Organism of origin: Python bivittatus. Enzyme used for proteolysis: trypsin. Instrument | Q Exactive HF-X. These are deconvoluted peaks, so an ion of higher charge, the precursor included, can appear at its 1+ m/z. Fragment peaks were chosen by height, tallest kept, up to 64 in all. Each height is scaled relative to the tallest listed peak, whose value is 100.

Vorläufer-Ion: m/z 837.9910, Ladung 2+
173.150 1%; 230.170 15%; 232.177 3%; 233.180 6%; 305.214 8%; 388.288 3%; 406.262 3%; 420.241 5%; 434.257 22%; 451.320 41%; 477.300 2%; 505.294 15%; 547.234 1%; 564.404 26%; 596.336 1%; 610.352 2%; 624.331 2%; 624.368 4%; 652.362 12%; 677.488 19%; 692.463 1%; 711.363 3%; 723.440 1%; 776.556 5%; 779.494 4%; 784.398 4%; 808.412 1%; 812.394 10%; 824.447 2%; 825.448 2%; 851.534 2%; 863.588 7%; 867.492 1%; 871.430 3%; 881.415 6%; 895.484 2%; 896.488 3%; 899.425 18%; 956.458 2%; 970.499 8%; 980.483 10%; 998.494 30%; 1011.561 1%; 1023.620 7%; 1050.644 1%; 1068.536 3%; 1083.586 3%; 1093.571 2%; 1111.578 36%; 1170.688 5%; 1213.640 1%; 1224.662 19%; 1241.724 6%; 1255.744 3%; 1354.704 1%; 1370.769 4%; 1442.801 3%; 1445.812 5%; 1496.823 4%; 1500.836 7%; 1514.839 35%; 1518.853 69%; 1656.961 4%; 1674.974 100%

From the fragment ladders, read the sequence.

For precursor m/z 837.9910 and charge 2+: neutral mass 1673.967 Da.

y-ion ladder, read starting at the C-terminus, from H2O plus a proton (19.018):
y1 451.320: +432.302 = K(+304.21)
y2 564.404: +113.084 = L/I
y3 677.488: +113.084 = L/I
y4 776.556: +99.068 = V
y5 863.588: +87.032 = S
y6 1023.620: +160.032 = C(+57.02)
y7 1170.688: +147.068 = F
y8 1241.724: +71.036 = A
What remains between the final y ion and the whole peptide (MH+)? 433.25 = E with the terminal +304.21

Take a proton (1.007) as the start and read the b series from the N-terminus:
b1 434.257: +433.250 = E with the terminal +304.21
b2 505.294: +71.037 = A
b3 652.362: +147.068 = F
b4 812.394: +160.032 = C(+57.02)
b5 899.425: +87.031 = S
b6 998.494: +99.069 = V
b7 1111.578: +113.084 = L/I
b8 1224.662: +113.084 = L/I
End of the b ladder to MH+ - H2O: 432.30 = K(+304.21)

[TMTpro]-EAFC[Carbamidomethyl]SVIIK[TMTpro] is the matched peptide, and its calculated mass is 1673.967 Da. The ladders do not distinguish L from I.

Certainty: 99%
Labelled peaks:
305.214,intact tag
406.262,a1
434.257,b1
451.320,y1
477.300,a2
505.294,b2
564.404,y2
624.368,a3
652.362,b3
677.488,y3
776.556,y4
784.398,a4
812.394,b4
863.588,y5
871.430,a5
881.415,b5-18
899.425,b5
970.499,a6
980.483,b6-18
998.494,b6
1023.620,y6
1083.586,a7
1093.571,b7-18
1111.578,b7
1170.688,y7
1224.662,b8
1241.724,y8
1674.974,prec